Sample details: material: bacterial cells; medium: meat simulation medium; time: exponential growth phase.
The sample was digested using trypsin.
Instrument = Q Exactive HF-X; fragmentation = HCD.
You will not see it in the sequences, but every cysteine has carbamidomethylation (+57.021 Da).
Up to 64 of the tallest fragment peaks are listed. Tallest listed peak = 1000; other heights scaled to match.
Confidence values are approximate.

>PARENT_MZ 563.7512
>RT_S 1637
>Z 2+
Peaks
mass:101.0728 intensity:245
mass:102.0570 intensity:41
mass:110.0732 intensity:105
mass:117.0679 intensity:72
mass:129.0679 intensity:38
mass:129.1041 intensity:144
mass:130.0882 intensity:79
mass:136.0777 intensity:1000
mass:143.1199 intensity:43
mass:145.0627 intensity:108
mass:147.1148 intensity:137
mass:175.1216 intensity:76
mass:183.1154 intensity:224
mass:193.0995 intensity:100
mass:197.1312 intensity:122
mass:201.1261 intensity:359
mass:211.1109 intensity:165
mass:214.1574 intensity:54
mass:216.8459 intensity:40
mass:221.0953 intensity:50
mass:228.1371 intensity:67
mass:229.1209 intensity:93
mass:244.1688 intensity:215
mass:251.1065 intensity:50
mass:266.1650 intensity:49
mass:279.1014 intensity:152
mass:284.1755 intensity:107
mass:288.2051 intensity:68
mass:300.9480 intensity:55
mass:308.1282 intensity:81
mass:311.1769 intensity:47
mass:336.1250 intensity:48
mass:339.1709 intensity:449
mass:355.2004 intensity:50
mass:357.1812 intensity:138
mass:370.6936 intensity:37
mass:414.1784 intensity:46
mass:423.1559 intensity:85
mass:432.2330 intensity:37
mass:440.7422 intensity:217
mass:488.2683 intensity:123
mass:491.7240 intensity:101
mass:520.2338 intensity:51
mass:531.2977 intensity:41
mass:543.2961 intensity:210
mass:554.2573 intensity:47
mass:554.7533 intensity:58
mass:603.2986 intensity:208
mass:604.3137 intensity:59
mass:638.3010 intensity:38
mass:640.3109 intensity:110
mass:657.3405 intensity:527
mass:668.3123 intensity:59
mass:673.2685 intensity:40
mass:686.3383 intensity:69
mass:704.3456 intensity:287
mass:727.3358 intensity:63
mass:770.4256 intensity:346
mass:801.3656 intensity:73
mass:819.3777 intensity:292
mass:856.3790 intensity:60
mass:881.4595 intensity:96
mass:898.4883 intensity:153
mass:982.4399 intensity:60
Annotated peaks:
147.1148  y1 +K
284.1755  y2 +H
488.2683  y4 +GF
603.2986  y5 +N(deam)
704.3456  y6 +T
819.3777  y7 +D
982.4399  y8 +Y
491.7240  y8^2
520.2338  y9^2 +G
145.0627  b2 +SG
308.1282  b3 +Y
423.1559  b4 +D
129.1041  y1-H2O
130.0882  y1-NH3
266.1650  y2-H2O
686.3383  y6-H2O
801.3656  y7-H2O
117.0679  a2
336.1250  GYD internal
110.0732  H immonium
136.0777  Y immonium
Match: SGYDTN(deam)GFHK
Confidence: 99%
PTMs: deamidation on N6 | Chemical formula: C49H67N13O18 | Monoisotopic mass: 1125.4727 Da | Precursor error: +13.4 ppm | Protein's organism: Carnobacterium maltaromaticum | Residues whose order the peaks leave open: G7-F8